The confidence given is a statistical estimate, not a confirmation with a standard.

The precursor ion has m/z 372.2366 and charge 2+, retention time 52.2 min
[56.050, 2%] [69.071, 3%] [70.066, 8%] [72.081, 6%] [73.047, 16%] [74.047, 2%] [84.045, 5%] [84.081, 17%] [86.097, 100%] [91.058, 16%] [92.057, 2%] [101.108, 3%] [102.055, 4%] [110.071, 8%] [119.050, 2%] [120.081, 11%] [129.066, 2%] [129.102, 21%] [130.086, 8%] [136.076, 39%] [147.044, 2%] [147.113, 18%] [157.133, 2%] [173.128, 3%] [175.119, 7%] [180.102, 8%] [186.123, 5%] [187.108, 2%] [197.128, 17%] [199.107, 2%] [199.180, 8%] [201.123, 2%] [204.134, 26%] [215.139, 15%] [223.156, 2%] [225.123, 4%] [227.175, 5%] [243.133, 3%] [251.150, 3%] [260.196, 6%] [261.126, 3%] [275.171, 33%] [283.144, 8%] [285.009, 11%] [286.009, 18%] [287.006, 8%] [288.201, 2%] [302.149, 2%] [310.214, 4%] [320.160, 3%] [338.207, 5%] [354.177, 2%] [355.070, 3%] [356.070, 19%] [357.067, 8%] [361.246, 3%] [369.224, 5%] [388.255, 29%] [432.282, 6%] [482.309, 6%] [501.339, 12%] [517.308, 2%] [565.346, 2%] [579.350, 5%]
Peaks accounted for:
147.113 → y_1
204.134 → y_2
275.171 → y_3
388.255 → y_4
501.339 → y_5
243.133 → b_2
129.102 → y_1-H2O
130.086 → y_1-NH3
186.123 → y_2-H2O
187.108 → y_2-NH3
225.123 → b_2-H2O
338.207 → b_3-H2O
579.350 → b_6-H2O
102.055 → a_1
215.139 → a_2
129.066 → int AG
199.180 → int LI-CO
227.175 → int LI
84.045 → imm(E-H2O)
84.081 → imm(K-NH3)
86.097 → imm(L/I)
101.108 → imm(K)
Peptide call: ELILAGK
Estimated probability: 95%
Other candidates: ELLLAGK (prob. 5%)
PTMs: none | Calculated monoisotopic mass: 742.4589 Da | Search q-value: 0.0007 | Measured neutral mass: 742.459 Da | Order not fixed by the main ion series: E1-L2

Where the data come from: Source organism: Mus musculus. Experimental condition: material: whole brain; genotype: microglia-specific Grb2 knockout (Cx3cr1-Cre Grb2 fl/fl); health: hydrocephalus. Proteolysis was carried out with trypsin. Measured on Q Exactive Plus (HCD).